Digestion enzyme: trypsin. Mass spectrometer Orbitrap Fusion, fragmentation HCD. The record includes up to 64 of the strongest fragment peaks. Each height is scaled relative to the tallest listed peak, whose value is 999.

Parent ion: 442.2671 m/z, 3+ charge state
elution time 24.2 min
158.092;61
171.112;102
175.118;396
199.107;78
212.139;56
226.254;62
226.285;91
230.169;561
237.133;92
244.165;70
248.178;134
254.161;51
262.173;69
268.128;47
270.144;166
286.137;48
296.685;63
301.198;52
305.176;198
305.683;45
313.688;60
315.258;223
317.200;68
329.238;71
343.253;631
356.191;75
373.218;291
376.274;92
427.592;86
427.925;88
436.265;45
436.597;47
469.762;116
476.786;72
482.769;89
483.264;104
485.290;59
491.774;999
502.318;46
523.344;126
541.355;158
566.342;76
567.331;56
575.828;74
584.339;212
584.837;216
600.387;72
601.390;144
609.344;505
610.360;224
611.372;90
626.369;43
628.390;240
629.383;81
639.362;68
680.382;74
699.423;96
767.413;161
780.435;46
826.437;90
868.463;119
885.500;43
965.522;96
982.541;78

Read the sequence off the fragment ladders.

Precursor: m/z 442.2671; charge: 3+; neutral mass: 1323.779 Da.

y ions read from the C-terminal end; the starting point is water plus a proton (19.018):
y1 175.118: +156.100 = R
y3 373.218: +198.100 = tentatively P + T, order unknown
y5 626.369: +253.151 = tentatively P + R, order unknown
y(n) 885.500: +259.131 = a gap, left open
y(n) 982.541: +97.041 = P
Gap from the last y ion to MH+: 342.25 = L/I with the terminal +229.16

b ladder from the N-terminus, baseline proton = 1.007:
b1 343.253: +342.246 = L/I with the terminal +229.16
b3 541.355: +198.102 = tentatively P + T, order unknown
b4 628.390: +87.035 = S
b5 699.423: +71.033 = A

Joining the ladders at b 541.355 and y 885.500: 101.06 = T

Together the steps give (tmt)-LPTSA(253.151 Da)(198.100 Da)R, with each open stretch written as its mass. L = Leu or Ile.

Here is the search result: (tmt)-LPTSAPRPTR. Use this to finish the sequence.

PR accounts for the 253.151 gap (calc. 253.154).
PT accounts for the 198.100 gap (calc. 198.100).
Total: 1323.783 Da calculated, 1323.779 Da from the precursor.

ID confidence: firm
Identified fragments:
175.118: y1
373.218: y3
626.369: y5
313.688: y5++
885.500: y8
982.541: y9
491.774: y9++
343.253: b1
541.355: b3
628.390: b4
699.423: b5
476.786: b7++
158.092: y1-NH3
356.191: y3-NH3
609.344: y5-NH3
305.176: y5-NH3++
680.382: y6-NH3
767.413: y7-NH3
868.463: y8-NH3
965.522: y9-NH3
482.769: y9-H2O++
483.264: y9-NH3++
523.344: b3-H2O
567.331: b9-NH3++
315.258: a1
600.387: a4
436.265: precursor-H2O+++
436.597: precursor-NH3+++
171.112: internal-PT-CO
199.107: internal-PT
254.161: internal-PR
268.128: internal-PTS-H2O
286.137: internal-PTS
230.169: whole tag